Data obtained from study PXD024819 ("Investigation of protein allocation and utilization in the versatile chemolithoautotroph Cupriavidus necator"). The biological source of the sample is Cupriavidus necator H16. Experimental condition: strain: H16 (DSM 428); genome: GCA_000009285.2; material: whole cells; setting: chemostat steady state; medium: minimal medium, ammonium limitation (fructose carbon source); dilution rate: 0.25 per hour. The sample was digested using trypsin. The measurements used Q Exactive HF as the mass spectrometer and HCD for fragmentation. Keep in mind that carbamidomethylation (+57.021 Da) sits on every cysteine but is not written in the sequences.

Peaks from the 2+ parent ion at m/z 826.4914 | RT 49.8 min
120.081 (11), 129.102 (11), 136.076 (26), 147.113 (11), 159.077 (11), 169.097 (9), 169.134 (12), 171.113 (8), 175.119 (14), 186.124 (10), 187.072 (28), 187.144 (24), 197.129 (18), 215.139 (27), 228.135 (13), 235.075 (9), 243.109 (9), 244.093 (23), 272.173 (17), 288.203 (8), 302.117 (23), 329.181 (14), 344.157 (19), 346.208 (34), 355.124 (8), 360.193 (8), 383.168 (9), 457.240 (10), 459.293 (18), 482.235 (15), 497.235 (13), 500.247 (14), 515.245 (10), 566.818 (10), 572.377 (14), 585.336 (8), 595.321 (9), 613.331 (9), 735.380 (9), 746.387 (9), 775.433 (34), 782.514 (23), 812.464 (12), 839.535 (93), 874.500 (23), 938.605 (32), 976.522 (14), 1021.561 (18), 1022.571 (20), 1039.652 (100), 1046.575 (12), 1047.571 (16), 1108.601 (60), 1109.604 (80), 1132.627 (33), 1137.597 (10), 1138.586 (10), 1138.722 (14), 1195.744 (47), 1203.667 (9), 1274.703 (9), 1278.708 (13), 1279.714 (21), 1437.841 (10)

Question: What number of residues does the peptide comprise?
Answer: 18 residues.

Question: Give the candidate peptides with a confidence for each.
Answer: ITGGQGVTVGPILLGAAK, probability 0.99

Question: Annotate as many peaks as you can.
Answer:
  129.102 y1-18
  147.113 y1
  159.077 internal-TG
  171.113 internal-LG
  187.144 a2
  197.129 b2-18
  215.139 b2
  243.109 internal-GGQ
  329.181 b4
  344.157 internal-TGGQ
  346.208 y4
  457.240 b5
  459.293 y5
  497.235 b6-17
  572.377 y6
  585.336 a7
  595.321 b7-18
  613.331 b7
  782.514 y8
  839.535 y9
  938.605 y10
  1039.652 y11
  1138.722 y12
  1195.744 y13
  1437.841 y16

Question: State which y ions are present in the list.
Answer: y1, y4, y5, y6, y8, y9, y10, y11, y12, y13 and y16.

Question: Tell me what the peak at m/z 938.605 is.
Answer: The peak at m/z 938.605 comes from y10, that is, the last 10 residues (VGPILLGAAK), charge 1+.

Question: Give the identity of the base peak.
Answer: That's y11 at m/z 1039.652, in other words the last 11 residues (TVGPILLGAAK), charge 1+.